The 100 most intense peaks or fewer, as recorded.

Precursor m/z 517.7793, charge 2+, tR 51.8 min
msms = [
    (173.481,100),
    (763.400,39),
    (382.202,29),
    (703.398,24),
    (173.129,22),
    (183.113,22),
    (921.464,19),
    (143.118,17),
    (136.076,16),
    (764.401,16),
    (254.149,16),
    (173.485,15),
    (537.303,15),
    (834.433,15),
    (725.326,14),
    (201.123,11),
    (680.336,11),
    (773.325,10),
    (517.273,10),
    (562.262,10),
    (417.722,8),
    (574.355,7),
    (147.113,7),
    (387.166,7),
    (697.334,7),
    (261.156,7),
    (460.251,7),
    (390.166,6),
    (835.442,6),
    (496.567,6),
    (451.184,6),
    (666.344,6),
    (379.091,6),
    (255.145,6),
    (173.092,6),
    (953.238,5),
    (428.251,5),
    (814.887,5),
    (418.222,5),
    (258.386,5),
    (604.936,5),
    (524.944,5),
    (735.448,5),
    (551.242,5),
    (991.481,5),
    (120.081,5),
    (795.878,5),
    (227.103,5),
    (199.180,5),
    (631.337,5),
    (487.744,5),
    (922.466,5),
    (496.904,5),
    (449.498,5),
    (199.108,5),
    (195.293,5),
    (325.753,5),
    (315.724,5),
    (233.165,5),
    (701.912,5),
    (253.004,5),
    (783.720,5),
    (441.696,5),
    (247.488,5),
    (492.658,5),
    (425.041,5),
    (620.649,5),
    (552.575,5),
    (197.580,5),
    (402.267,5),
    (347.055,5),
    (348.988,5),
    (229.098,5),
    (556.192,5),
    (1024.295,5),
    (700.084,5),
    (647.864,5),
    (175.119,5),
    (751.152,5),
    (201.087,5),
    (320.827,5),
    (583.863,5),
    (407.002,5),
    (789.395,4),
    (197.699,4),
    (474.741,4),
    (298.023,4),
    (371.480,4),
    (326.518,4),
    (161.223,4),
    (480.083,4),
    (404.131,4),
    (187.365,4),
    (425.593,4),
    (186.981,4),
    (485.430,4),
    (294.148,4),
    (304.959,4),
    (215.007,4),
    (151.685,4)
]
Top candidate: LSAPEYINK, probability 99%
Error: -0.4 ppm; Share of listed intensity explained: 32%; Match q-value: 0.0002; From protein: Uncharacterized protein (CHLRE_02g107850v5, A8I3T3); Position in protein: 109-117; Neutral mass: 1033.544 Da; Order not fixed by the main ion series: Y6-I7
Fragment assignments:
136.08,immonium Y
147.11,y1
173.13,a2
183.11,b2-H2O
201.12,b2
254.15,b3-H2O
261.16,y2
382.20,y6²⁺
390.17,internal-PEY
417.72,y7²⁺
418.22,y7²⁺ isotope
537.30,y4
666.34,y5
763.40,y6
764.40,y6 isotope
834.43,y7
835.44,y7 isotope
921.46,y8
922.47,y8 isotope

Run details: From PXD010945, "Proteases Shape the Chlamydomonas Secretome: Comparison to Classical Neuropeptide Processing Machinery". Sampled organism(s): Chlamydomonas reinhardtii. The sample: material: soluble secretome of mating gametes; extract: SDS-PAGE gel slice, tryptic digest. Proteins were proteolysed with trypsin. How were the spectra acquired? On Orbitrap Fusion, using HCD.